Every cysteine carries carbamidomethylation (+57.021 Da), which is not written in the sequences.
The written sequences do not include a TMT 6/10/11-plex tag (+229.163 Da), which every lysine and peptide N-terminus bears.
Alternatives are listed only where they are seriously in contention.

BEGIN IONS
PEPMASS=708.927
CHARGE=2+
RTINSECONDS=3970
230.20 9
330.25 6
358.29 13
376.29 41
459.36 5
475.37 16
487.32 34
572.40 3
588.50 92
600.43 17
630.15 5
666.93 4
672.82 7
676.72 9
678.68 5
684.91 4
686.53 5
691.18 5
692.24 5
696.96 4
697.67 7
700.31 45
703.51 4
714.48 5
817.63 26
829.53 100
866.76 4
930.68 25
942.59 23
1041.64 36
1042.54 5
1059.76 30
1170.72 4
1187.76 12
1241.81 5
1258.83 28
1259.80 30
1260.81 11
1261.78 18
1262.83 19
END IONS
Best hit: QEINDLVK
P(correct): 0.99
Chemical formula: C57[13C]8H111N13[15N]2O19 | Theoretical neutral mass: 1415.8390 Da | Matched intensity: 72% | Source protein: Centlein (CNTLN, Q9NXG0) | Protein positions: 185-192 | Species: Homo sapiens | Neutral mass: 1415.839 Da | Order not fixed by the main ion series: none
Ions assigned:
  376.29 y1+
  475.37 y2+
  588.50 y3+
  703.51 y4+
  817.63 y5+
  930.68 y6+
  1059.76 y7+
  358.29 b1+
  487.32 b2+
  600.43 b3+
  714.48 b4+
  829.53 b5+
  942.59 b6+
  1041.64 b7+
  330.25 a1+
  459.36 a2+
  572.40 a3+
  700.31 p-H2O++
  1042.54 b7+ isotope

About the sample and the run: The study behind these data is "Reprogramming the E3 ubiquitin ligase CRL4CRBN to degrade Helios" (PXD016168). Source species: Homo sapiens. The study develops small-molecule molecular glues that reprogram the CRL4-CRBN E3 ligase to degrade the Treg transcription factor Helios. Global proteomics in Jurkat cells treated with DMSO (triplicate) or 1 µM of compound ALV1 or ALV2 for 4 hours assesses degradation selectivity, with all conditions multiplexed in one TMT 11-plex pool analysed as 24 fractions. Sample conditions: run type: fraction series; strain: Jurkat; material: cells; health: T-cell acute lymphoblastic leukemia cell line; time: 4 hours; tmt channels: vehicle (DMSO) x3, ALV1 1 µM, ALV2 1 µM; fraction: 11. Digestion of the proteins employed trypsin. Which instrument and fragmentation? Orbitrap Fusion Lumos and CID. Fragment masses are of low resolution, good to about 0.5 m/z.